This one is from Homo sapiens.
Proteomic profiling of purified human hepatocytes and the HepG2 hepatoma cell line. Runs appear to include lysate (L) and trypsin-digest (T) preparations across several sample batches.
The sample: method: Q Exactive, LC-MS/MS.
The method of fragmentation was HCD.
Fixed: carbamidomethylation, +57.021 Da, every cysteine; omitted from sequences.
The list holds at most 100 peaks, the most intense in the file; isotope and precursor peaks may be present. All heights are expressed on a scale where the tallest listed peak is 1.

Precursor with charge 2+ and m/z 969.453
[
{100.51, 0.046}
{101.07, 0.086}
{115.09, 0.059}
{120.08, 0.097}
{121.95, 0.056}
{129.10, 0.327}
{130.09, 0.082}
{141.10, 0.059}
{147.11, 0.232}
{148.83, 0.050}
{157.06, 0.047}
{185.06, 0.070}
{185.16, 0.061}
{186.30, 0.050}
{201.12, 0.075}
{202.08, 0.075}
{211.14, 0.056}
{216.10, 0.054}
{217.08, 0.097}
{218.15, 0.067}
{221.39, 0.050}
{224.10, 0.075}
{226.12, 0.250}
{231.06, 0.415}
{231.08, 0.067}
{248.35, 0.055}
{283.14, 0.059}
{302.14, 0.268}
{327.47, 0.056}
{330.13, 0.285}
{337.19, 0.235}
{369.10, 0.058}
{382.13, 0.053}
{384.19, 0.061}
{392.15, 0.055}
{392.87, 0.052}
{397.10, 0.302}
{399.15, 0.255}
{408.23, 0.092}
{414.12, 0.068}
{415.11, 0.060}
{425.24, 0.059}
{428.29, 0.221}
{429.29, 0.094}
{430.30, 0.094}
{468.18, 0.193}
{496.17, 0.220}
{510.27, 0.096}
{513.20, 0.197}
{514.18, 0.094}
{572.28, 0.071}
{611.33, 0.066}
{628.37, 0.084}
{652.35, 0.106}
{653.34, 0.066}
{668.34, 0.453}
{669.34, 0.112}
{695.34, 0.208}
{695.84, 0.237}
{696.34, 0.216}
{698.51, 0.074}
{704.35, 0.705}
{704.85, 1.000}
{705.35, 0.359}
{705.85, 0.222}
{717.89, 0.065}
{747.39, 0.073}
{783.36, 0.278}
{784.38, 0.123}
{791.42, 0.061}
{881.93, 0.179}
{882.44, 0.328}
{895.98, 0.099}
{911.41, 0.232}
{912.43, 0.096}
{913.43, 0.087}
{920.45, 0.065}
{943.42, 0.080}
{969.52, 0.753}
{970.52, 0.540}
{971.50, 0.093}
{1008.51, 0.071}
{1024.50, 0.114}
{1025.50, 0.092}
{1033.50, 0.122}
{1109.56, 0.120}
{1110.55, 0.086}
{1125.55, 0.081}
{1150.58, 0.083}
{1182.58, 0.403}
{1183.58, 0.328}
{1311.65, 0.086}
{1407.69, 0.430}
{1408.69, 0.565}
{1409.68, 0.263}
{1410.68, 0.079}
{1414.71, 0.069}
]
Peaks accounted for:
m/z 101.07: Imm-Q
m/z 120.08: Imm-F
m/z 231.06: b2
m/z 283.14: internal PQG
m/z 302.14: a3
m/z 330.13: b3
m/z 399.15: b4-18
m/z 510.27: y4
m/z 513.20: b5-18
m/z 514.18: b5-17
m/z 668.34: y6
m/z 669.34: y6 isotope
m/z 695.34: y13-18(2+)
m/z 695.84: y13-17(2+)
m/z 696.34: y13-17(2+) isotope
m/z 704.35: y13(2+)
m/z 704.85: y13(2+) isotope
m/z 705.35: y13(2+) 2nd isotope
m/z 705.85: y13(2+) 3rd isotope
m/z 783.36: y7
m/z 911.41: y8
m/z 1024.50: y9
m/z 1125.55: y10
m/z 1182.58: y11
m/z 1183.58: y11 isotope
m/z 1407.69: y13
m/z 1408.69: y13 isotope
Peptide call: N[Deamidated]DVSNPQGTLQDGTSRFT - 0.99
Formula: C79H124N24O33
Calculated mass: 1936.8763 Da
Explained intensity: 49%
Bond coverage: 10 of 17
Species: Homo sapiens